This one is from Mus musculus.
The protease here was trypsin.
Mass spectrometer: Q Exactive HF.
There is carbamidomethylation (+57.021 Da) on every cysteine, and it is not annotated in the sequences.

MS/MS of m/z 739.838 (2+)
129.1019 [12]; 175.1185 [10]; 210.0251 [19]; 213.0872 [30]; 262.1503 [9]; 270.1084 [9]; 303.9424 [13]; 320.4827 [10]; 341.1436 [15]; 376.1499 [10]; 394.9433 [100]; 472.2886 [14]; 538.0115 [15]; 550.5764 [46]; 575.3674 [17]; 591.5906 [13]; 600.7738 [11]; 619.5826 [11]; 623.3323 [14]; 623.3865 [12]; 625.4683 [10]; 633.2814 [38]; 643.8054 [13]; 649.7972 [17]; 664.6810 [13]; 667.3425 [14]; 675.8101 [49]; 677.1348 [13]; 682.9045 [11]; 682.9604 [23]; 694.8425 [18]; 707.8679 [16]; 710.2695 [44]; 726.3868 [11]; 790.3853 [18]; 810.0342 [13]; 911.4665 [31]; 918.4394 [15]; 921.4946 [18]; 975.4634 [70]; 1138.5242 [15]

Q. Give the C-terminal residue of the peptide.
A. R, that is, arginine.

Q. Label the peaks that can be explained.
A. y1 at 175.1185; y2 at 262.1503; y4 at 472.2886; y7 at 790.3853; y8 at 918.4394; y9 at 975.4634; y10 at 1138.5242; y12^2+ at 675.8101; b4 at 341.1436; y7-64 at 726.3868; y9-64 at 911.4665; y12-64^2+ at 643.8054; int GPD at 270.1084; int PDY at 376.1499

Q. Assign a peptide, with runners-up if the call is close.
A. AGPDYGQGM[Oxidation]NPISR
Estimated probability: 0.99